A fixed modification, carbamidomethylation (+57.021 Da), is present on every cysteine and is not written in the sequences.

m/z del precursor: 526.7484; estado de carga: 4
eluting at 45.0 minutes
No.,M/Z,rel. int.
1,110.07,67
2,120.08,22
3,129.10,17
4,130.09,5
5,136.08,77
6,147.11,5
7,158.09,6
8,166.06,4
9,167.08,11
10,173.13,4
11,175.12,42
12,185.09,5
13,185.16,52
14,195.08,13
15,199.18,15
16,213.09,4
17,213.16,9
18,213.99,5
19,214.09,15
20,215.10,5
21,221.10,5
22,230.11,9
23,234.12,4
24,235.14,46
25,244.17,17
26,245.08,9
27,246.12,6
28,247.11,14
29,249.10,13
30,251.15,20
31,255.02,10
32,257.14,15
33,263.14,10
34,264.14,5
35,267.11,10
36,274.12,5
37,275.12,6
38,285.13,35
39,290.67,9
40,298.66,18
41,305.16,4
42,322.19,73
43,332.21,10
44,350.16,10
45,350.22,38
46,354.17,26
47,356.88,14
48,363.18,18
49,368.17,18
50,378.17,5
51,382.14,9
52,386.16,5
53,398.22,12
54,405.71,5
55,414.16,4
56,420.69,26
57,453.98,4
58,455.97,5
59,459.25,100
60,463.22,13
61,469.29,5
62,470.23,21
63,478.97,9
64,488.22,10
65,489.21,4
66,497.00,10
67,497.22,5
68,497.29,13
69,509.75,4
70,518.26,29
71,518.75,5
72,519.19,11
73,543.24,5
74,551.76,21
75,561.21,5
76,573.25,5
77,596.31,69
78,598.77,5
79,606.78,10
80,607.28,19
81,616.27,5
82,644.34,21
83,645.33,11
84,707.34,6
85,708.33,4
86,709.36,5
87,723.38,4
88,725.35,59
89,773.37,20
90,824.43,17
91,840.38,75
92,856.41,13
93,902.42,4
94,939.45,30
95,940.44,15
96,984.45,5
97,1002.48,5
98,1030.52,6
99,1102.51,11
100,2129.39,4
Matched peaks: H immonium (110.07), F immonium (120.08), Y immonium (136.08), y1-NH3 (158.09), y1 (175.12), a2 (185.16), b2 (213.16), int(VD) (215.10), int(TQ) (230.11), int(YV-CO) (235.14), int(DE) (245.08), int(EH-H2O) (249.10), int(IH) (251.15), int(HF-CO) (257.14), int(YV) (263.14), int(EH) (267.11), int(HH) (275.12), int(HF) (285.13), y4^2 (298.66), y2-NH3 (305.16), y2 (322.19), b3-H2O (332.21), b3 (350.22), y5-H2O^2 (354.17), y5^2 (363.18), y8^3 (368.17), int(YVD) (378.17), int(DEH) (382.14), int(IHF) (398.22), y6^2 (420.69), y3 (459.25), a4 (469.29), y7^2 (470.23), b4 (497.29), int(DEHH) (519.19), y8-NH3^2 (543.24), y8^2 (551.76), int(HFM(ox)E) (561.21), y4 (596.31), y9-H2O^2 (606.78), y9-NH3^2 (607.28), y5-H2O (707.34), b6-CH4SO (709.36), y5 (725.35), b6 (773.37), y6 (840.38), b7-H2O (856.41), y7 (939.45), b8 (1002.48), y8 (1102.51)
First choice: VIHFM(ox)ETQYVDEHHFR (confidence 0.99)
Modified residues: oxidation on M5 | Molecular formula: C95H134N26O27S | Monoisotopic mass: 2102.9632 Da | Explained intensity: 74% | Protein match: tRNA pseudouridine synthase Pus10 (PUS10, Q3MIT2) | Residues: 460-475 | Species: Homo sapiens

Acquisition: The sample comes from Homo sapiens. Proteolysis: trypsin. The peptide ions were fragmented by HCD.